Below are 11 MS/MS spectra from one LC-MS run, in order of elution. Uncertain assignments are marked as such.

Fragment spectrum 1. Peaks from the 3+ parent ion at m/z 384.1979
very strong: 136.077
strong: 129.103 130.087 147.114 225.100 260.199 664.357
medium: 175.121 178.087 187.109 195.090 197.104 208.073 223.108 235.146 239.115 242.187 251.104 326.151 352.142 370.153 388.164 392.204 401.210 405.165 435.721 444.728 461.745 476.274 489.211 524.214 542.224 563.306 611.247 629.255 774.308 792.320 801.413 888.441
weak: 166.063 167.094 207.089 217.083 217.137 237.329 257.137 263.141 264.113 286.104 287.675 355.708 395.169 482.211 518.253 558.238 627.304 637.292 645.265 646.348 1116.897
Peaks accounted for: 147.114 y1, 260.199 y2, 476.274 y4, 563.306 y5, 664.357 y6, 801.413 y7, 401.210 y7++, 888.441 y8, 444.728 y8++, 263.141 b2, 129.103 y1-H2O, 130.087 y1-NH3, 242.187 y2-H2O, 646.348 y6-H2O, 392.204 y7-H2O++, 435.721 y8-H2O++, 235.146 a2, 197.104 internal-SH-CO, 207.089 internal-SH-H2O, 217.083 internal-SE, 223.108 internal-YS-CO, 225.100 internal-SH, 239.115 internal-HT, 251.104 internal-YS, 370.153 internal-YSH-H2O, 388.164 internal-YSH, 405.165 internal-TSSE, 489.211 internal-YSHT, 136.077 Imm-Y
Best candidate: VYSHTSSELK
Certainty: likely, 75%
Next best: none of these - unlikely, 25%

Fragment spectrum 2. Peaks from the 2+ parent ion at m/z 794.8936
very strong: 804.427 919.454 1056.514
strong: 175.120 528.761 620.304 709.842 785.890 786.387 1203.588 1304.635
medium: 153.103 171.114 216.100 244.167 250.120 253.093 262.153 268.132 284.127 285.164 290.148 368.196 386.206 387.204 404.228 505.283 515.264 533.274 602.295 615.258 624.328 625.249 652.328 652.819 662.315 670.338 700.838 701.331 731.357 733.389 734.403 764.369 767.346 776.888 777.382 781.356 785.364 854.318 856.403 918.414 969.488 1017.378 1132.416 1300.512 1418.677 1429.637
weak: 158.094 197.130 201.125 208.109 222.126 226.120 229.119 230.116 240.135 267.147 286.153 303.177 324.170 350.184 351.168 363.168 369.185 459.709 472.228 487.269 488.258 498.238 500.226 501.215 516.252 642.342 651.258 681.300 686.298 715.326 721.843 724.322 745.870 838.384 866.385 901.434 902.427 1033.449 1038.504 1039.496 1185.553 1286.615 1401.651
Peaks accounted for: 175.120 y1, 303.177 y2, 404.228 y3, 620.304 y5, 733.389 y6, 804.427 y7, 919.454 y8, 1203.588 y10, 602.295 y10++, 1304.635 y11, 652.819 y11++, 1418.677 y12, 709.842 y12++, 171.114 b1, 386.206 b3, 533.274 b4, 670.338 b5, 785.364 b6, 856.403 b7, 969.488 b8, 1056.514 b9, 528.761 b9++, 1185.553 b10, 1286.615 b11, 158.094 y1-NH3, 286.153 y2-NH3, 387.204 y3-NH3, 902.427 y8-NH3, 1401.651 y12-NH3, 700.838 y12-H2O++, 701.331 y12-NH3++, 267.147 b2-H2O, 268.132 b2-NH3, 368.196 b3-H2O, 515.264 b4-H2O, 516.252 b4-NH3, 652.328 b5-H2O, 767.346 b6-H2O, 838.384 b7-H2O, 1038.504 b9-H2O, 1039.496 b9-NH3, 505.283 a4, 642.342 a5, 785.890 p-H2O++, 786.387 p-NH3++, 201.125 internal-IS, 216.100 internal-NT, 230.116 internal-TQ, 253.093 internal-HD, 363.168 internal-NTF, 500.226 internal-NTFH, 501.215 internal-TFHD
Best candidate: [+42.0106]-KNTFHDAISETQR
Certainty: probable, 90%

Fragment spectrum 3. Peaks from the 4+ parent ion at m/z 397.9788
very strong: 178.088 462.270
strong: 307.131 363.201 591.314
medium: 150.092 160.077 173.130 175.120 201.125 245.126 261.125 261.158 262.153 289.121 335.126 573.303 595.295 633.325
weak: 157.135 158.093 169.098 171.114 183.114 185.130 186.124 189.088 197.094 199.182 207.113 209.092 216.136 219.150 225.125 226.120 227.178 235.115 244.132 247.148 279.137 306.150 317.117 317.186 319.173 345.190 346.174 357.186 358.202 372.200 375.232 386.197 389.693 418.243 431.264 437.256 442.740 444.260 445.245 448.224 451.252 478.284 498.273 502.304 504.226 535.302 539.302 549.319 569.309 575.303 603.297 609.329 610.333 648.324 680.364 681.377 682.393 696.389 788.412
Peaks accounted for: 261.158 y2, 431.264 y4, 216.136 y4++, 502.304 y5, 681.377 y12++, 357.186 b3, 504.226 b4, 603.297 b5, 788.412 b6, 451.252 b7++, 363.201 b9+++, 244.132 y2-NH3, 386.197 b6-NH3++, 442.740 b7-NH3++, 535.302 b9-H2O++, 575.303 a5
Best candidate: RAEM[+15.9949]VK[+57.0215]LVSAGINK
Certainty: possible, 40%
Next best: none of these - possible, 60%

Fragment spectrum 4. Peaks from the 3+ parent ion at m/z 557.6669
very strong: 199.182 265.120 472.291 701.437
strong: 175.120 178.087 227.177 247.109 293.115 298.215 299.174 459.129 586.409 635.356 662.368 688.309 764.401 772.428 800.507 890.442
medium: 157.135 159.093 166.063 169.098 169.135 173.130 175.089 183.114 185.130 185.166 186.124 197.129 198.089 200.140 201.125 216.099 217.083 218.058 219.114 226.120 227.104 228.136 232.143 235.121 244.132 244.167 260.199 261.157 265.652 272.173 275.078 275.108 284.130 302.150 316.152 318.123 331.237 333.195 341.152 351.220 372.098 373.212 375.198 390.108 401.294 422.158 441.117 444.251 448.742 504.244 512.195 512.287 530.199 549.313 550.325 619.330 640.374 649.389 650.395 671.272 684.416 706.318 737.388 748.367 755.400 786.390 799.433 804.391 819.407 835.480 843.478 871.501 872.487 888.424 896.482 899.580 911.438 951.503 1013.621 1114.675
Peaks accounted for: 175.120 y1, 401.294 y3, 701.437 y5, 351.220 y5++, 800.507 y6, 899.580 y7, 1013.621 y8, 1114.675 y9, 444.251 b4, 772.428 b7, 871.501 b8, 684.416 y5-NH3, 549.313 y9-NH3++, 640.374 b6-H2O, 755.400 b7-NH3
Best candidate: KSEVITNVVNK[+58.0055]LIR
Certainty: likely, 75%
Next best: none of these - unlikely, 25%

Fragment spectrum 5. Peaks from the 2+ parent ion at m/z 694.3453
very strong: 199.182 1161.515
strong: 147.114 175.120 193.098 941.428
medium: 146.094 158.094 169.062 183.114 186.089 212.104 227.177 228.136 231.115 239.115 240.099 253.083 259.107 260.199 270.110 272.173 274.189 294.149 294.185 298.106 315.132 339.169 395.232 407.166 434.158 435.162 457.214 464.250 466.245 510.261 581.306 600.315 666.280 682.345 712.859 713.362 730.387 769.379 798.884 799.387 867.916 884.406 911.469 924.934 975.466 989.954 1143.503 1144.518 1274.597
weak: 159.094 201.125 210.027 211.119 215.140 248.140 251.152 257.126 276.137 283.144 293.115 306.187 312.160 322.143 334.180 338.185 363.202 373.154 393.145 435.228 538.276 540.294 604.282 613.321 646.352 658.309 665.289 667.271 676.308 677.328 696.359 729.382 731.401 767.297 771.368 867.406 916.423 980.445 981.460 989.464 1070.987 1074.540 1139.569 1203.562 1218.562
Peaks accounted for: 147.114 y1, 294.185 y2, 395.232 y3, 510.261 y4, 682.345 y6, 769.379 y7, 941.428 y8, 1161.515 y10, 1274.597 y11, 227.177 b2, 980.445 y9-H2O, 1143.503 y10-H2O, 199.182 a2, 334.180 internal-IYG, 393.145 internal-YGD[+57.0215]
Best candidate: IIYGD[+57.0215]STADTFK
Certainty: possible, 40%
Next best: none of these - possible, 60%

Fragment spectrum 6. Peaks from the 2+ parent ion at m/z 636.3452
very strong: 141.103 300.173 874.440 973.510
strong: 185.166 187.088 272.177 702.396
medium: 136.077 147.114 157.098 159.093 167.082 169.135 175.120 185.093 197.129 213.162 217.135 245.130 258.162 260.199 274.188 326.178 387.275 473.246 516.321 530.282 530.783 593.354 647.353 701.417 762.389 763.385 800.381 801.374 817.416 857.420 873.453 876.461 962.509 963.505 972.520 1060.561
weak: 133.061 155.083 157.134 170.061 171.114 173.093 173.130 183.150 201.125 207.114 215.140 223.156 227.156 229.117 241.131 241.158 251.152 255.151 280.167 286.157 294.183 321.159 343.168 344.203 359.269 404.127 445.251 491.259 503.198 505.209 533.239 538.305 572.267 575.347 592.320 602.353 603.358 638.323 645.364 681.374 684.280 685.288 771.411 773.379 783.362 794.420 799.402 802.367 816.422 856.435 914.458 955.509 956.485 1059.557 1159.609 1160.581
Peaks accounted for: 175.120 y1, 274.188 y2, 387.275 y3, 516.321 y4, 645.364 y5, 702.396 y6, 816.422 y7, 873.453 y8, 972.520 y9, 300.173 b2, 799.402 y7-NH3, 856.435 y8-NH3, 955.509 y9-NH3, 272.177 a2, 159.093 Imm-W
Best candidate: LWVGNGQ[+0.9840]EIVR
Certainty: confident, 98%

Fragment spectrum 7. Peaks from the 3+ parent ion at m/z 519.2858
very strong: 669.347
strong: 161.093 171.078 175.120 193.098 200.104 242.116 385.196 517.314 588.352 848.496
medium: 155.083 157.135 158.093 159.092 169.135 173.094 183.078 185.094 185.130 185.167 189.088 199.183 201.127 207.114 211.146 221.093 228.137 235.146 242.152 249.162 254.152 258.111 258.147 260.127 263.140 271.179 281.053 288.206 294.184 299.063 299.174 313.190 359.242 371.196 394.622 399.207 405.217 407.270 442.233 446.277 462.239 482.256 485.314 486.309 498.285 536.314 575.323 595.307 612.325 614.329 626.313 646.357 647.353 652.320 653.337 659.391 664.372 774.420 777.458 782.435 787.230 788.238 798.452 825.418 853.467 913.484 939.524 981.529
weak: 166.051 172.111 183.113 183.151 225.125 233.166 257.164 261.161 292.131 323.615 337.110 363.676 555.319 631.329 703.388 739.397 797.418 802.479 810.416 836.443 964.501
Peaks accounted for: 175.120 y1, 385.196 y3, 498.285 y4, 612.325 y5, 669.347 y6, 782.435 y7, 853.467 y8, 981.529 y9, 200.104 b2, 299.174 b3, 462.239 b4, 575.323 b5, 703.388 b6, 774.420 b7, 158.093 y1-NH3, 652.320 y6-NH3, 836.443 y8-NH3, 964.501 y9-NH3, 183.078 b2-NH3, 172.111 a2, 271.179 a3, 242.152 internal-AIG, 313.190 internal-IQA, 405.217 internal-YIQ
Best candidate: AQVYIQAIGNLGH[+15.9949]R
Certainty: likely, 75%
Next best: none of these - unlikely, 25%

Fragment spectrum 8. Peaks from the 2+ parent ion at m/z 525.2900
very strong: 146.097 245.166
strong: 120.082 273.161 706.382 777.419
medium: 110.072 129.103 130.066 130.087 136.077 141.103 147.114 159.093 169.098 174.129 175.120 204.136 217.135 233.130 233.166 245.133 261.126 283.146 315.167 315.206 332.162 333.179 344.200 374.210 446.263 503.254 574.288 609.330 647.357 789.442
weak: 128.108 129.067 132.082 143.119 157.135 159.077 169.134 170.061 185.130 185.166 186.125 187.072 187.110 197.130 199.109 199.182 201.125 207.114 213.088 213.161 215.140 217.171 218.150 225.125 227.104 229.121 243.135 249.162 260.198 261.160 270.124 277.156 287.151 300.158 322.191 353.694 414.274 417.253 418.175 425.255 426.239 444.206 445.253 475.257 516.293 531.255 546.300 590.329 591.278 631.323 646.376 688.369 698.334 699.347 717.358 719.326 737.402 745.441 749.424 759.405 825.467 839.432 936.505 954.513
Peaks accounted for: 147.114 y1, 204.136 y2, 333.179 y3, 446.263 y4, 609.330 y5, 706.382 y6, 353.694 y6++, 777.419 y7, 273.161 b2, 344.200 b3, 129.103 y1-H2O, 130.087 y1-NH3, 186.125 y2-H2O, 187.110 y2-NH3, 315.167 y3-H2O, 688.369 y6-H2O, 759.405 y7-H2O, 245.166 a2, 141.103 internal-AP-CO, 159.077 internal-EG-CO, 169.098 internal-AP, 187.072 internal-EG, 215.140 internal-LE-CO, 225.125 internal-LE-H2O, 233.130 internal-PY-CO, 243.135 internal-LE, 249.162 internal-YL-CO, 261.126 internal-PY, 277.156 internal-YL, 300.158 internal-LEG, 332.162 internal-APY, 374.210 internal-PYL, 503.254 internal-PYLE, 120.082 Imm-F, 136.077 Imm-Y
Best candidate: [+26.0157]-VFAPYLEGK
Certainty: probable, 85%
Next best: none of these - unlikely, 15%

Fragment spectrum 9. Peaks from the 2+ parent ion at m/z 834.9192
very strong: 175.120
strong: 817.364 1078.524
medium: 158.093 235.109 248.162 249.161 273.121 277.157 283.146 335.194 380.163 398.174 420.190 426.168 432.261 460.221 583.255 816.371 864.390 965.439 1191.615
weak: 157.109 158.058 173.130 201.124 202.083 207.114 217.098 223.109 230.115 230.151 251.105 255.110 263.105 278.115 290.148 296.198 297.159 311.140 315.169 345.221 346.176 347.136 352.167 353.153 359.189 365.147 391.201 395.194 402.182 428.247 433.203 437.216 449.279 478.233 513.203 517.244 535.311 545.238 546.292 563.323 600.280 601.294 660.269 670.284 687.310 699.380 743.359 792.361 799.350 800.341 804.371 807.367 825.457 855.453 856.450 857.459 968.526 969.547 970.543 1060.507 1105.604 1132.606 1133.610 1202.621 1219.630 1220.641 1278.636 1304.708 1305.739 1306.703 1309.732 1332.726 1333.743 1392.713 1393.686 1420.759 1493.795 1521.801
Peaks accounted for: 175.120 y1, 432.261 y4, 807.367 y7, 864.390 y8, 965.439 y9, 1078.524 y10, 1191.615 y11, 1278.636 y12, 277.157 b2, 391.201 b3, 478.233 b4, 157.109 y1-H2O, 158.093 y1-NH3, 1060.507 y10-H2O, 460.221 b4-H2O, 249.161 a2, 173.130 internal-SI-CO, 201.124 internal-SI, 202.083 internal-NS, 278.115 internal-YN, 297.159 internal-NSI-H2O, 315.169 internal-NSI, 347.136 internal-YNS-H2O, 365.147 internal-YNS
Best candidate: LYNSILTGDYD[-18.0106]SAVR
Certainty: possible, 45%
Next best: LYNSILTGD[-18.0106]YDSAVR - possible, 45%
The site of the modification is ambiguous.

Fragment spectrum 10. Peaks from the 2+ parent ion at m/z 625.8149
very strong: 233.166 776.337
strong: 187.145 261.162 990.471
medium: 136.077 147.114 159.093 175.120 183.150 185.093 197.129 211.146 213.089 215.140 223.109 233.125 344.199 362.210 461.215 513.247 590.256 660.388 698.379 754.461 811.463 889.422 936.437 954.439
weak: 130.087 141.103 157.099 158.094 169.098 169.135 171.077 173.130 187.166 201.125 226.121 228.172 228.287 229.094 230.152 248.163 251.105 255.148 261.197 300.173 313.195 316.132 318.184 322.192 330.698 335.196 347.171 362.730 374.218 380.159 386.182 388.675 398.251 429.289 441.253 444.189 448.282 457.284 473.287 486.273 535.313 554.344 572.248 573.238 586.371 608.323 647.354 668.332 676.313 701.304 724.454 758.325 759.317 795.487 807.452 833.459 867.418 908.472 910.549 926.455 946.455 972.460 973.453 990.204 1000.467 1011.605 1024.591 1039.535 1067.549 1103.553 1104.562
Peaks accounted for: 175.120 y1, 461.215 y3, 590.256 y4, 776.337 y5, 388.675 y5++, 889.422 y6, 990.471 y7, 1103.553 y8, 261.162 b2, 362.210 b3, 158.094 y1-NH3, 444.189 y3-NH3, 572.248 y4-H2O, 758.325 y5-H2O, 759.317 y5-NH3, 380.159 y5-NH3++, 972.460 y7-H2O, 344.199 b3-H2O, 457.284 b4-H2O, 233.166 a2, 187.145 internal-IT-CO, 197.129 internal-IT-H2O, 215.140 internal-IT, 300.173 internal-LW, 316.132 internal-WE, 159.093 Imm-W
Best candidate: FITLWED[+57.0215]NR
Certainty: likely, 70%
Next best: none of these - unlikely, 30%

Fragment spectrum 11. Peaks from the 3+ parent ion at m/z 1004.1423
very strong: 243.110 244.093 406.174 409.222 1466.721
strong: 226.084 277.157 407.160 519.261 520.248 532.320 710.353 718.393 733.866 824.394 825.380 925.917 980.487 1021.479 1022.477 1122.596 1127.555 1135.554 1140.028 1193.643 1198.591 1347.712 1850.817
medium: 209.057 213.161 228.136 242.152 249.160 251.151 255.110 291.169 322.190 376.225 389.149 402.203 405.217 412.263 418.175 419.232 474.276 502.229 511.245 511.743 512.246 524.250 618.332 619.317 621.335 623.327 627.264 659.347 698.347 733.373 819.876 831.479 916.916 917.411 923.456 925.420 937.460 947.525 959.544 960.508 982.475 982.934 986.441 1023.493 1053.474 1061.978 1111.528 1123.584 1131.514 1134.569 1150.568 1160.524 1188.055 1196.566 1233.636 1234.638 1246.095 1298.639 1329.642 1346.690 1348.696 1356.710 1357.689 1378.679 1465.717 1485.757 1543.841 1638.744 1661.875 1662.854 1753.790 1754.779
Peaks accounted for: 322.190 y2, 409.222 y3, 524.250 y4, 710.353 y6, 824.394 y7, 923.456 y8, 980.487 y9, 1246.095 y24++, 243.110 b2, 406.174 b3, 519.261 b4, 1196.566 y11-H2O, 226.084 b2-NH3, 389.149 b3-NH3, 502.229 b4-NH3, 698.347 b13-H2O++, 925.420 b18-NH3++, 405.217 internal-QYL, 925.917 b18-NH3++ iso1
Best candidate: NQYLTLGVNTN[+0.9840]GHGGHMAYGVNSVDSFR as its M+1 isotope
Certainty: likely, 75%
Next best: NQYLTLGVN[+0.9840]TNGHGGHMAYGVNSVDSFR as its M+1 isotope - unlikely, 10%

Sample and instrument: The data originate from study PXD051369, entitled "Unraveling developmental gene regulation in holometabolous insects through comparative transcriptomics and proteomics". The sample analysed here came from Bombyx mori. Developmental time course of the silkworm Bombyx mori covering egg, larval, pupal and adult stages, profiled by paired proteomics and 3' RNA-seq from the same whole-animal samples. Five pooled replicates per timepoint were measured by label-free single-shot proteomics to characterise stage-specific protein dynamics and compare them with transcripts and with Drosophila melanogaster. Recorded for this sample: material: whole animal; time: egg, freshly laid (white); stage: egg. Digested with trypsin. How were the spectra acquired? On Orbitrap Exploris 480, using HCD.